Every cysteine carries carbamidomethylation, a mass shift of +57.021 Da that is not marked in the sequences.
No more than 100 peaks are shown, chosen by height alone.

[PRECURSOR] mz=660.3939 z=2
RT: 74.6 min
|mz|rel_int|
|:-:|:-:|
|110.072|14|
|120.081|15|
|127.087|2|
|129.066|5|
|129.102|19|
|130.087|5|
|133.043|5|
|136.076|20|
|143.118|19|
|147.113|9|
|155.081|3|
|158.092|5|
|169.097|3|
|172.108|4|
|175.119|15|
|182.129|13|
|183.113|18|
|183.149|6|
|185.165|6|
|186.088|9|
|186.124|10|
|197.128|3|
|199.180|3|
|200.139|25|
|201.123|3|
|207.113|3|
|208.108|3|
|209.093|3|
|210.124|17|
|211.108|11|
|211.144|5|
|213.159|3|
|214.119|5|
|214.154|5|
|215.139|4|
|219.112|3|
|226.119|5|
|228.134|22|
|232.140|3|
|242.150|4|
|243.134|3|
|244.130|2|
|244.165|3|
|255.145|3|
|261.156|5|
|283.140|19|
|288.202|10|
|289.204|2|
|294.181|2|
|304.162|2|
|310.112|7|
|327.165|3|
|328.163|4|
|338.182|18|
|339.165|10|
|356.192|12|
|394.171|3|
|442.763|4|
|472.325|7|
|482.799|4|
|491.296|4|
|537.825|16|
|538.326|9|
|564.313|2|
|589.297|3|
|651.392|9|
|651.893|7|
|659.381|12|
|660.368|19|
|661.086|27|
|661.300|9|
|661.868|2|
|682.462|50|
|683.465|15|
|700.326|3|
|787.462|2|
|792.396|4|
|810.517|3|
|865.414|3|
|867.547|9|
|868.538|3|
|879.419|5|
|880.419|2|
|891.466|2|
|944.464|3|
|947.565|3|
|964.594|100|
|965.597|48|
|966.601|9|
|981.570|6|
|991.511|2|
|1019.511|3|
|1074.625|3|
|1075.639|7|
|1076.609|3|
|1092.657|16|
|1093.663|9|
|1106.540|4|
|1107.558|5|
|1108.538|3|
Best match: QVQPGQPIAILR
Conf.: secure
PTMs: none; Molecular formula: C59H102N18O16; Theoretical neutral mass: 1318.7721 Da; Error: +0.9 ppm; Matched intensity: 54%; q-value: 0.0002; Protein: Uncharacterized protein (GEV33_012709, A0A8J6H999); Residues: 23-34; Organism: Tenebrio molitor; Neutral mass: 1318.773 Da
Labelled peaks: 127.087: int PG-CO | 155.081: int PG | 158.092: y(1)-NH3 | 175.119: y(1) | 183.149: int PI-CO | 186.088: int GQ | 200.139: a(2) | 210.124: b(2)-H2O | 211.108: b(2)-NH3 | 211.144: int PI | 226.119: int QP | 228.134: b(2) | 283.140: int QPG | 288.202: y(2) | 289.204: y(2)+i | 338.182: b(3)-H2O | 339.165: b(3)-NH3 | 356.192: b(3) | 472.325: y(4) | 482.799: y(9)^2 | 564.313: int PGQPIA | 651.392: p-H2O^2 | 651.893: p-H2O^2+i | 682.462: y(6) | 683.465: y(6)+i | 810.517: y(7) | 867.547: y(8) | 947.565: y(9)-NH3 | 964.594: y(9) | 965.597: y(9)+i | 966.601: y(9)+2i | 1092.657: y(10) | 1093.663: y(10)+i

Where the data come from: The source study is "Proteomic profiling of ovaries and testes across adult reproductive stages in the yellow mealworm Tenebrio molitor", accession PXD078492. The biological source of the sample is Tenebrio molitor. Conditions of this sample: material: ovary; time: 1 days post-eclosion. enzyme=trypsin. The instrument in this experiment was Q Exactive HF; ions were fragmented by HCD.